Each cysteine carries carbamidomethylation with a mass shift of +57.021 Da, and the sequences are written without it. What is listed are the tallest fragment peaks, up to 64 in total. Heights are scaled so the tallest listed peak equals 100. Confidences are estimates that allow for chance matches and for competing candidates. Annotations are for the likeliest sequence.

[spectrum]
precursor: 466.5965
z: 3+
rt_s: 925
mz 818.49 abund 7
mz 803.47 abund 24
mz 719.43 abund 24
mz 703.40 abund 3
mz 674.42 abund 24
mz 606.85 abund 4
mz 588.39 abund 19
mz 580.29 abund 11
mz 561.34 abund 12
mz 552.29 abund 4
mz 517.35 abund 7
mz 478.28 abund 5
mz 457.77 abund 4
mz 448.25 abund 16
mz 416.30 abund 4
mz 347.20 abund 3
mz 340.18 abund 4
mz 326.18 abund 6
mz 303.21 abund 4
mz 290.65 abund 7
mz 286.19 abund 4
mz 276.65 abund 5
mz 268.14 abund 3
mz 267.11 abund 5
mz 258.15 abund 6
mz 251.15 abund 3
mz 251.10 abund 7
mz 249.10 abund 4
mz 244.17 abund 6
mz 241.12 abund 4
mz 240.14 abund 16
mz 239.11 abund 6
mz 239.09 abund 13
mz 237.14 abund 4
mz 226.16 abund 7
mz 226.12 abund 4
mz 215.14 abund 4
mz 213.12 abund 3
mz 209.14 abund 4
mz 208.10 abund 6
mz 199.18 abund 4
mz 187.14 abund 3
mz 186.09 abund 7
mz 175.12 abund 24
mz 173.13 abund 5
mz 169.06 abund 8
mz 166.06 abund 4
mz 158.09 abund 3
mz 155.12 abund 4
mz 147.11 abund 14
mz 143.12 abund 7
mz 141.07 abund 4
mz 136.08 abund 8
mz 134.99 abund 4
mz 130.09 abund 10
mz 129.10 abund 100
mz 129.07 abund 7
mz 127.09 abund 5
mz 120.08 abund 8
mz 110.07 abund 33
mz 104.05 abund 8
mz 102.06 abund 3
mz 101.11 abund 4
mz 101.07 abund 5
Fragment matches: 101.07 imm(Q), 101.11 imm(K), 102.06 imm(E), 104.05 imm(M), 110.07 imm(H), 158.09 a2, 169.06 b2-NH3, 175.12 y1, 186.09 b2, 286.19 a3, 290.65 b5 2+, 303.21 y2, 340.18 b6 2+, 416.30 y3, 478.28 y8 2+, 517.35 y4, 552.29 a5, 580.29 b5, 588.39 y5, 606.85 y10 2+, 719.43 y6, 818.49 y7
Suggested sequence: GQKEHVMATLKR
Confidence in the match: secure
Modified residues: none
Formula: C59H104N20O17S
Calculated mass: 1396.7609 Da
Mass error: +4.8 ppm
Intensity explained: 34%
Cleavages seen: 9 of 11
Source protein: ATP synthase epsilon chain (atpC, Q1Q3G9)
Protein's organism: Kuenenia stuttgartiensis
Observed mass: 1396.768 Da
Order not fixed by the main ion series: G1-Q2, K3-E4

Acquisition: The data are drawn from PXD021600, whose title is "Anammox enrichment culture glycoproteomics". The study's record names Candidatus Kuenenia stuttgartensis and Candidatus Brocadia sapporoensis. Conditions of this sample: material: enrichment culture biomass. The peptides come from proteins digested with trypsin. The mass spectrometer used was Q Exactive, with HCD as the fragmentation method.